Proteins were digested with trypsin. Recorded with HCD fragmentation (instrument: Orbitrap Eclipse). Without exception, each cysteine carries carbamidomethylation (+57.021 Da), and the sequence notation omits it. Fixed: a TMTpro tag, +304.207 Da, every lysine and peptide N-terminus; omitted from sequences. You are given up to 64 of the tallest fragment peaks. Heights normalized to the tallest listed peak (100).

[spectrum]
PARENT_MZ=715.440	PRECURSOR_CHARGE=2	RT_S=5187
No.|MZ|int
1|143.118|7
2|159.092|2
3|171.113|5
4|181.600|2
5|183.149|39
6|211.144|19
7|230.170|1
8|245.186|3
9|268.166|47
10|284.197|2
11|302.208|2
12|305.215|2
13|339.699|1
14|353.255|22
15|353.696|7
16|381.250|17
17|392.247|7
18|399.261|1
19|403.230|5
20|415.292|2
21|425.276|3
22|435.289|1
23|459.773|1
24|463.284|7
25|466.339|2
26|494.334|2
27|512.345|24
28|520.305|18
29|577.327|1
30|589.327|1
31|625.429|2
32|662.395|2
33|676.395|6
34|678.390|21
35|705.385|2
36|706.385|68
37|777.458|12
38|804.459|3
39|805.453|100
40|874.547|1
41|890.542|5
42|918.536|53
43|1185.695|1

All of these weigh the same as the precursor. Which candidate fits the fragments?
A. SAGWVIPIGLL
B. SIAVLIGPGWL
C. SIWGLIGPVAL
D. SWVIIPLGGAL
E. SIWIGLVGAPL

The peptide is SAGWVIPIGLL (A).

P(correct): 0.99
Fragment annotation:
143.12: int IG-CO
159.09: Imm-W
171.11: int IG
183.15: int IP-CO
211.14: int IP
245.19: y2
268.17: int PIG
284.20: y3-H2O
302.21: y3
305.22: cleaved tag
381.25: int IPIG
392.25: b1
415.29: y4
435.29: a2
463.28: b2
512.35: y5
520.31: b3
625.43: y6
678.39: a4
706.39: b4
777.46: a5
805.45: b5
890.54: a6
918.54: b6
1185.70: b9